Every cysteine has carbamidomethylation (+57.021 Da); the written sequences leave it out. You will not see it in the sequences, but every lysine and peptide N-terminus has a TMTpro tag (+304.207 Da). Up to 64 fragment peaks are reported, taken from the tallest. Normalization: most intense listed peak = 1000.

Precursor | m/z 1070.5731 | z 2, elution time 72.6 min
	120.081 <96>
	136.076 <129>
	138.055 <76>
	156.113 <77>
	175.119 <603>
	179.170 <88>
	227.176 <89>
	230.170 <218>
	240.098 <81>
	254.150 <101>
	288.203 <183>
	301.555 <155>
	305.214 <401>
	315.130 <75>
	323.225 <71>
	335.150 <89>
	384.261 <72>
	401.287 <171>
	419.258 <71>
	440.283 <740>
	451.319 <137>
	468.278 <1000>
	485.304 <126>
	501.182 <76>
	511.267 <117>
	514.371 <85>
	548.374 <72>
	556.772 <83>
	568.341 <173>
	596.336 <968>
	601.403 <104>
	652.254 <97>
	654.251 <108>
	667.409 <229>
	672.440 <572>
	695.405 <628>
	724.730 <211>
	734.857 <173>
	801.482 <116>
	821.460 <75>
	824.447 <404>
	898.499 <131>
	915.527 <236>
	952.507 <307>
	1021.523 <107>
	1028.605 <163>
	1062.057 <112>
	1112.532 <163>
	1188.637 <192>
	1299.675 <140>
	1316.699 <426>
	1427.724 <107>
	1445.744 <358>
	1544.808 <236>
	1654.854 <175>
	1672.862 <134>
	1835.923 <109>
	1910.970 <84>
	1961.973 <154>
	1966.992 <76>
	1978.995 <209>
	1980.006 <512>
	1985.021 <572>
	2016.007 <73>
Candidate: YQVEQCINEASIIIR (99%)
Mods: only the fixed ones; Chemical formula: C87[13C]7H155N23[15N]2O29S; Calculated monoisotopic mass: 2139.1319 Da; Explained intensity: 70%; Bonds covered: 14 of 14; Organism: Rattus norvegicus
Peak labels: Imm-Y (136.076), y(1) (175.119), II internal (227.176), y(2) (288.203), cleaved tag (305.214), NEA internal (315.130), y(3)-NH3 (384.261), y(3) (401.287), a(1) (440.283), b(1) (468.278), y(4) (514.371), a(2) (568.341), b(2) (596.336), y(5) (601.403), a(3) (667.409), y(6) (672.440), b(3) (695.405), y(7) (801.482), b(4) (824.447), y(8)-NH3 (898.499), y(8) (915.527), b(5) (952.507), y(9) (1028.605), p-NH3++ (1062.057), b(6) (1112.532), y(10) (1188.637), y(11)-NH3 (1299.675), y(11) (1316.699), y(12)-H2O (1427.724), y(12) (1445.744), y(13) (1544.808), y(14)-H2O (1654.854), y(14) (1672.862), b(13)-NH3 (1835.923)

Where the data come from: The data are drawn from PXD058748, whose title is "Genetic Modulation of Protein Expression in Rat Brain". The analysed material came from Rattus norvegicus. Conditions of this sample: material: whole brain. Enzyme used for proteolysis: trypsin. The measurements used Orbitrap Fusion as the mass spectrometer and HCD for fragmentation.